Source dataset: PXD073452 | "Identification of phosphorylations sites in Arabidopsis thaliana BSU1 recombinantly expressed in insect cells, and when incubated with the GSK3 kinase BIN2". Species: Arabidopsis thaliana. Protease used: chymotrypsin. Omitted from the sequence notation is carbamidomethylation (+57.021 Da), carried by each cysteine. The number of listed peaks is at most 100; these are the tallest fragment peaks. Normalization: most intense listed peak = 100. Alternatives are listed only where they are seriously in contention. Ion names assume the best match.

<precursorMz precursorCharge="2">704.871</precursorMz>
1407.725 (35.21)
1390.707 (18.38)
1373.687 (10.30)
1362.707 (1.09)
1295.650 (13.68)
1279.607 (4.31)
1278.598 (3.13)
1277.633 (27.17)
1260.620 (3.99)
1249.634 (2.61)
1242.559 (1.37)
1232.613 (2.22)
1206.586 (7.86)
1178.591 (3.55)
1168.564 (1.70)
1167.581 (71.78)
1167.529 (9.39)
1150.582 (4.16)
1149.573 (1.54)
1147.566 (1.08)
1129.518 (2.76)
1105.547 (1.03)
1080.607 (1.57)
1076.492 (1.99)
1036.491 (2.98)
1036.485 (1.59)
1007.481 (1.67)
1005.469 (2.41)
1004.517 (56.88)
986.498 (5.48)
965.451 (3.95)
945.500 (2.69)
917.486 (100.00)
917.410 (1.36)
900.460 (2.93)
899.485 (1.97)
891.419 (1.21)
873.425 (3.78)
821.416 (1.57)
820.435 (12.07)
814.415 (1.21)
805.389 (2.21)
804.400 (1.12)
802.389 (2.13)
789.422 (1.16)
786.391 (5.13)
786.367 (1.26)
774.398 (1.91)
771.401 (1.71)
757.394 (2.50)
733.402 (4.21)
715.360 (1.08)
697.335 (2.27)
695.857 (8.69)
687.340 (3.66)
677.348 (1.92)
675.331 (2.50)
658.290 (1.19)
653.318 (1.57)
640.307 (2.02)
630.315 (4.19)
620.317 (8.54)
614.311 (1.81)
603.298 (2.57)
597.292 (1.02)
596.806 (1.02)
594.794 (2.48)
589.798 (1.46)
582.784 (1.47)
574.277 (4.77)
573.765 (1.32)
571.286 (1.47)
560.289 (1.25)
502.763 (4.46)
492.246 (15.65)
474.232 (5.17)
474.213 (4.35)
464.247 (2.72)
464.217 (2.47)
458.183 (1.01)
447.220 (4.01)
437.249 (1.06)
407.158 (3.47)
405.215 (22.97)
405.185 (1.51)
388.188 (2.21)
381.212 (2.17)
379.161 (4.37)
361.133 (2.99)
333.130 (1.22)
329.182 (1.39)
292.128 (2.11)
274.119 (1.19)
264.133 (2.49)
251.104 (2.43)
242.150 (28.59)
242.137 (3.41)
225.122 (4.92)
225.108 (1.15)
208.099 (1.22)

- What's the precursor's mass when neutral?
  1407.727 Da = 2 × (m/z − 1.00728).

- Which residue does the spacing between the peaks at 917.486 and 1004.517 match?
  The step is 87.031; serine (S) has residue mass 87.032 and matches it.

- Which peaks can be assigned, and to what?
  464.217 [y4], 620.317 [y5], 733.402 [y6], 820.435 [y7], 917.486 [y8], 1004.517 [y9], 502.763 [y9 2+], 1167.581 [y10], 1295.650 [y11], 242.150 [b2], 405.215 [b3], 492.246 [b4], 789.422 [b7], 1105.547 [b9], 1206.586 [b10], 1277.633 [b11], 603.298 [y5-NH3], 899.485 [y8-H2O], 900.460 [y8-NH3], 986.498 [y9-H2O], 1149.573 [y10-H2O], 225.122 [b2-NH3], 388.188 [b3-NH3], 474.232 [b4-H2O], 571.286 [b5-H2O], 771.401 [b7-H2O], 594.794 [b10-H2O 2+], 1260.620 [b11-NH3], 630.315 [b11-H2O 2+], 464.247 [a4], 1178.591 [a10], 1249.634 [a11], 695.857 [parent-H2O 2+], 251.104 [internal YS], 264.133 [internal QY-CO], 292.128 [internal QY], 379.161 [internal QYS], 614.311 [internal PSLRC], 715.360 [internal PSLRCT]

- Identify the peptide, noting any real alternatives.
  LQYSPSLRCTAL (prob. 0.99)

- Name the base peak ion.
  m/z: 917.486 | Ion: y8 | Description: the last 8 residues (PSLRCTAL), charge 1+

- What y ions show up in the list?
  y4, y5, y6, y7, y8, y9, y10 and y11.

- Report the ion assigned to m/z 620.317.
  mz=620.317; ion=y5; description=the last 5 residues (RCTAL), charge 1+